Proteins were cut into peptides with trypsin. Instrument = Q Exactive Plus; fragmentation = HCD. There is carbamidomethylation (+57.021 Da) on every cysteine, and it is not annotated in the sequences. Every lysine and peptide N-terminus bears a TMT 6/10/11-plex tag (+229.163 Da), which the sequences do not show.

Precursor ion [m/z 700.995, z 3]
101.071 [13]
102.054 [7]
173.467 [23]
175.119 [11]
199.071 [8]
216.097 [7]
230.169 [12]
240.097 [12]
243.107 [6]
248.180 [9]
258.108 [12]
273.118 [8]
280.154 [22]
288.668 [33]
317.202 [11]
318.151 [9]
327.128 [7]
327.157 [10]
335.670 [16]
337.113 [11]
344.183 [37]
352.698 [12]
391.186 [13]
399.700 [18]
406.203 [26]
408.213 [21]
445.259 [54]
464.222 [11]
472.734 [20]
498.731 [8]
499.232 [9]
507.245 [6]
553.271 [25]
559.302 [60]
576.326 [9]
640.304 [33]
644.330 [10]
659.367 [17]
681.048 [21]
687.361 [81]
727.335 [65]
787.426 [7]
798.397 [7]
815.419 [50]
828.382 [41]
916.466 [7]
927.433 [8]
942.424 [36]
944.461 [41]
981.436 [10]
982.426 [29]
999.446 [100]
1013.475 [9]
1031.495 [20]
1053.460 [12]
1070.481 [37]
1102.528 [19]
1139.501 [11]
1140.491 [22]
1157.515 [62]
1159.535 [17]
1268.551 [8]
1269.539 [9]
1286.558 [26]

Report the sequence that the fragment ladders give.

The uncharged mass of the precursor at m/z 700.995 (3+) is 2099.963 Da.

y ladder from the C-terminus, baseline water + proton = 19.018:
y1 175.119: +156.101 = R
y? 406.203: +231.084 = a gap that could be A + C(+57.02)
y? 553.271: +147.068 = F
y? 640.304: +87.033 = S
y? 727.335: +87.031 = S
y? 828.382: +101.047 = T
y? 942.424: +114.042 = N
y? 999.446: +57.022 = G
y? 1070.481: +71.035 = A
y? 1157.515: +87.034 = S
y? 1286.558: +129.043 = E
Going from the last y ion to the whole peptide (MH+): 814.41 = a gap, left open

Beginning at a proton (1.007), read the b ions from the N-terminus:
b1 317.202: +316.195 = S with the terminal +229.16
b2 445.259: +128.057 = Q
b3 559.302: +114.043 = N
b4 687.361: +128.059 = Q
b5 815.419: +128.058 = Q
b6 944.461: +129.042 = E
b7 1031.495: +87.034 = S
b8 1102.528: +71.033 = A

Reading, N- to C-terminus: SQNQQESAGNTSSF[231.084]R (unresolved stretches are given as masses).

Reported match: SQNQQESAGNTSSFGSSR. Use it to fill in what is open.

Gap 231.084 -> GSS (231.086)
Total: 2099.967 Da calculated, 2099.963 Da from the precursor.

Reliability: high, 99%
Fragment assignments: 999.446 = y10+; 687.361 = b4+; 727.335 = y7+; 1157.515 = y12+; 559.302 = b3+; 445.259 = b2+; 815.419 = b5+; 944.461 = b6+; 828.382 = y8+; 1070.481 = y11+; 942.424 = y9+; 640.304 = y6+; 982.426 = y10-NH3+; 1286.558 = y13+; 406.203 = y4+; 553.271 = y5+; 1140.491 = y12-NH3+; 1031.495 = b7+; 1102.528 = b8+; 659.367 = a4+; 101.071 = Q immonium; 240.097 = internal QE-H2O; 1053.460 = y11-NH3+; 258.108 = internal QE; 230.169 = cleaved tag; 317.202 = b1+; 1139.501 = y12-H2O+; 175.119 = y1+; 981.436 = y10-H2O+; 1013.475 = b7-H2O+; 1269.539 = y13-NH3+; 1268.551 = y13-H2O+; 927.433 = b6-NH3+; 273.118 = internal GNT; 216.097 = internal NT; 787.426 = a5+; 102.054 = E immonium; 798.397 = b5-NH3+; 916.466 = a6+; 243.107 = internal QN